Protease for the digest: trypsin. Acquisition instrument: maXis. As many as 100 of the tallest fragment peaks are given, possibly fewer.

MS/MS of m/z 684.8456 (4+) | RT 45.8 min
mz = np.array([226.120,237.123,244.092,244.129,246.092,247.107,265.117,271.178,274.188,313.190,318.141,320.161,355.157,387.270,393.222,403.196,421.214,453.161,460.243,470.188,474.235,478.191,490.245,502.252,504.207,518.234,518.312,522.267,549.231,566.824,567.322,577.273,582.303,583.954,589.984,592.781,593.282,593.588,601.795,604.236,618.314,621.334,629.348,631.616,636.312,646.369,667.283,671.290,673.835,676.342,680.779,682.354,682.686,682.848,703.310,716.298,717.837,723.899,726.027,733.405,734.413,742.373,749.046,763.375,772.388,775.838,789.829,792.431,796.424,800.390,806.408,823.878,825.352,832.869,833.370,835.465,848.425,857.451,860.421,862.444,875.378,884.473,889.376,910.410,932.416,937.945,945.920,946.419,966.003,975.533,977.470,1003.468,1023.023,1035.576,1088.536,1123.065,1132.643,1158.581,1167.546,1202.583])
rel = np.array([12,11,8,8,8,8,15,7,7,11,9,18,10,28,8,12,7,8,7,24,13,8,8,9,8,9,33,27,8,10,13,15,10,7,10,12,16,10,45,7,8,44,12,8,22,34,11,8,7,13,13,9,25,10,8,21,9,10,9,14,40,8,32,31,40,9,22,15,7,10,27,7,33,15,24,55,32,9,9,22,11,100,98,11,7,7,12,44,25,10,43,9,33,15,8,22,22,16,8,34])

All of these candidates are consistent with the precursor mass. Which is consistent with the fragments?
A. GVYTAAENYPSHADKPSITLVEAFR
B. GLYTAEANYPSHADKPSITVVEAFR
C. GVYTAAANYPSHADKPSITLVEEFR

Candidate A.

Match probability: 99%
Identified fragments: {"int TAA-H2O": 226.120, "int TAA": 244.129, "b3": 320.161, "y3": 393.222, "b4-H2O": 403.196, "b4": 421.214, "b5-H2O": 474.235, "int AENY": 478.191, "int ENYP": 504.207, "y4": 522.267, "y10++": 566.824, "y10++ iso1": 567.322, "y16+++": 589.984, "y5": 621.334, "int PSHADK": 636.312, "y18+++": 682.354, "y13++": 723.899, "y6": 734.413, "y20+++": 749.046, "y14++": 792.431, "y22+++": 806.408, "y7": 835.465, "y16++": 884.473, "y17++": 966.003, "y18++": 1023.023, "y9": 1035.576, "y20++": 1123.065, "y10": 1132.643, "y21++": 1158.581}